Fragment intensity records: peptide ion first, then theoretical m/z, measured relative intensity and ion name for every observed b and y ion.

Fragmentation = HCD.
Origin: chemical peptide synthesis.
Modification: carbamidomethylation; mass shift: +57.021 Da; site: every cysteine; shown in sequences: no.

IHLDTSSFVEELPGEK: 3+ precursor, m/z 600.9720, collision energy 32
147.113 4 y1
215.618 2 y4(2+)
240.134 1 b4(2+)
251.150 15 b2
276.155 3 y2
333.177 7 y3
334.174 1 b6(2+)
364.234 8 b3
430.230 100 y4
450.737 2 y8(2+)
451.224 1 b8(2+)
479.261 6 b4
500.759 1 b9(2+)
543.314 19 y5
580.309 6 b5
667.341 5 b6
672.356 24 y6
719.341 4 y13(2+)
754.373 16 b7
801.399 46 y7
900.467 14 y8
901.441 23 b8
1000.510 5 b9
1047.536 1 y9
1129.552 2 b10
1258.595 2 b11

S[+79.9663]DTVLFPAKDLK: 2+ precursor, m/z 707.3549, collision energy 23
147.113 14 y1
260.197 83 y2
375.224 8 y3
384.080 13 b3
483.149 28 b4
503.319 4 y4
515.818 11 y9(2+)
566.342 40 y10(2+)
596.233 25 b5
623.856 17 y11(2+)
671.409 100 y6
743.301 12 b6
818.477 78 y7
931.561 68 y8
1030.630 9 y9
1154.513 60 b10
1267.597 9 b11

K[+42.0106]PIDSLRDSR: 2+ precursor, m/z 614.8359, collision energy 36
175.119 14 y1
262.151 100 y2
268.166 8 b2
367.201 25 y6(2+)
377.178 2 y3
381.250 9 b3
424.715 2 y7(2+)
496.277 7 b4
529.783 23 y9(2+)
733.395 6 y6
848.422 2 y7
967.521 50 b8

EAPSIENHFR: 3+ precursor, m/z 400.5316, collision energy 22
201.087 7 b2
287.148 3 y4(2+)
322.187 7 y2
351.670 10 y5(2+)
408.212 17 y6(2+)
451.728 57 y7(2+)
500.254 100 y8(2+)
573.289 3 y4
702.332 7 y5
902.448 3 y7

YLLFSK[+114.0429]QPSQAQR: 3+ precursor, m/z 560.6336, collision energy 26
175.119 4 y1
277.155 66 b2
303.178 5 y2
343.683 25 y6(2+)
374.215 11 y3
390.239 16 b3
407.712 2 y7(2+)
497.771 2 b7(2+)
502.273 11 y4
528.781 12 y8(2+)
537.307 3 b4
572.297 37 y9(2+)
589.305 10 y5
624.339 2 b5
645.831 56 y10(2+)
686.358 100 y6
702.373 100 y11(2+)
758.915 11 y12(2+)
814.417 18 y7
866.477 2 b6
994.536 5 b7
1056.554 1 y8
1143.587 4 y9

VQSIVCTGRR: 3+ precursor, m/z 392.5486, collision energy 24
175.119 2 y1
228.134 8 b2
325.164 2 y5(2+)
374.698 6 y6(2+)
431.240 5 y7(2+)
474.756 100 y8(2+)
538.785 33 y9(2+)

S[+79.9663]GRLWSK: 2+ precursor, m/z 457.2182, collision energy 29
147.113 77 y1
234.145 80 y2
345.208 4 y5(2+)
373.719 100 y6(2+)
381.128 12 b3
420.224 12 y3
494.212 11 b4
533.308 13 y4
680.292 13 b5
767.324 9 b6

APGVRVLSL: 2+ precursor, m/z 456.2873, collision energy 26
132.102 16 y1
169.097 9 b2
219.134 18 y2
226.119 2 b3
325.187 1 b4
347.224 4 b7(2+)
390.740 4 b8(2+)
420.769 100 y8(2+)
580.357 2 b6
587.388 5 y5
686.456 2 y6
693.441 14 b7
743.477 41 y7
780.473 9 b8
840.530 9 y8

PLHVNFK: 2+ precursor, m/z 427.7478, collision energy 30
147.113 50 y1
211.144 47 b2
281.161 2 b5(2+)
294.181 24 y2
322.679 33 y5(2+)
348.203 14 b3
379.221 15 y6(2+)
408.224 23 y3
447.271 6 b4
507.293 100 y4
561.314 7 b5
644.352 64 y5
708.383 3 b6
757.436 27 y6

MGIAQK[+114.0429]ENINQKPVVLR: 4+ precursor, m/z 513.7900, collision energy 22
189.069 8 b2
292.200 7 y5(2+)
302.153 6 b3
372.197 3 b6(2+)
373.190 3 b4
387.271 1 y3
436.718 3 b7(2+)
477.298 14 y8(2+)
490.589 2 b12(3+)
493.740 3 b8(2+)
501.249 4 b5
517.970 9 y12(3+)
533.840 6 y9(2+)
550.282 2 b9(2+)
560.657 7 y13(3+)
583.393 16 y5
584.336 42 y14(3+)
590.862 15 y10(2+)
622.030 24 y15(3+)
641.037 100 y16(3+)
655.383 13 y11(2+)
671.333 2 b11(2+)
735.380 1 b12(2+)
743.387 1 b6
776.452 7 y12(2+)
840.481 1 y13(2+)
876.000 3 y14(2+)

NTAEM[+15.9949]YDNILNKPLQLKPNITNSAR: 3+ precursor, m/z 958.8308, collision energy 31
175.119 8 y1
216.098 43 b2
287.135 10 b3
416.178 12 b4
436.733 4 y8(2+)
447.231 2 y4
500.780 6 y9(2+)
548.279 8 y5
563.213 3 b5
661.363 3 y6
726.276 2 b6
726.420 20 y13(2+)
775.406 4 y7
790.468 11 y14(2+)
841.303 2 b7
847.489 9 y15(2+)
872.458 100 y8
904.031 15 y16(2+)
960.573 4 y17(2+)
1000.553 19 y9
1017.595 6 y18(2+)
1075.108 7 y19(2+)
1113.637 10 y10
1230.157 3 y21(2+)
1241.696 4 y11
1294.679 3 y22(2+)
1354.780 3 y12
1451.833 19 y13
1579.928 2 y14